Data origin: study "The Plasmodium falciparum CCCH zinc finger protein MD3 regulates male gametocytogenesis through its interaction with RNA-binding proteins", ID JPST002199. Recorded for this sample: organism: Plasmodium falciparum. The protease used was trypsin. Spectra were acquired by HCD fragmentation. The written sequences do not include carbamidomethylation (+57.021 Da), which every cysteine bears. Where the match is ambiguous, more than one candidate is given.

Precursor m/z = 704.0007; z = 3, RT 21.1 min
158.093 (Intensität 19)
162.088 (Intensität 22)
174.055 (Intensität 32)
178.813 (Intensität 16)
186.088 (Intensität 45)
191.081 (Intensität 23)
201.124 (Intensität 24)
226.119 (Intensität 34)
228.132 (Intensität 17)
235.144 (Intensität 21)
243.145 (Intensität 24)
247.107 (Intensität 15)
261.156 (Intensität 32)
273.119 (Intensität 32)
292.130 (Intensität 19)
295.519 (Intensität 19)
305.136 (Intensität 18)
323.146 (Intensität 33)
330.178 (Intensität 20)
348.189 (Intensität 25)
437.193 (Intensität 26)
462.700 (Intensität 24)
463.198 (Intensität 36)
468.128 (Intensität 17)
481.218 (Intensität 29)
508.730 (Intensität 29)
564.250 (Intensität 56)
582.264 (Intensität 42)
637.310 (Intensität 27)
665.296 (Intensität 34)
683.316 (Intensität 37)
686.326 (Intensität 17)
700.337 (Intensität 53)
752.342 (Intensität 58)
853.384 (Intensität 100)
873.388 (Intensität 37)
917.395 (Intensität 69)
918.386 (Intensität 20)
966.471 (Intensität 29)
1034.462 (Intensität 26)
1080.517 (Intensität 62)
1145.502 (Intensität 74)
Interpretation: NKSSVDDGNINLTDTSTSNK, 0.99
Modifications: none
Calculated monoisotopic mass: 2108.9822 Da
Mass error: -0.9 ppm
Bonds covered: 10 of 19
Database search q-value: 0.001
Observed mass: 2108.980 Da
Order taken from the database: N1-K2, S4-N9, T15-T17, N19-K20
Identified fragments:
- y8, 853.384
- b9, 917.395
- y10, 1080.517
- y7, 752.342
- b11-NH3 2+, 564.250
- b17-NH3 2+, 873.388
- b2-NH3, 226.119
- y2, 261.156
- y9, 966.471
- y6, 637.310
- y3, 348.189
- b2, 243.145
- b3, 330.178
- int(NI), 228.132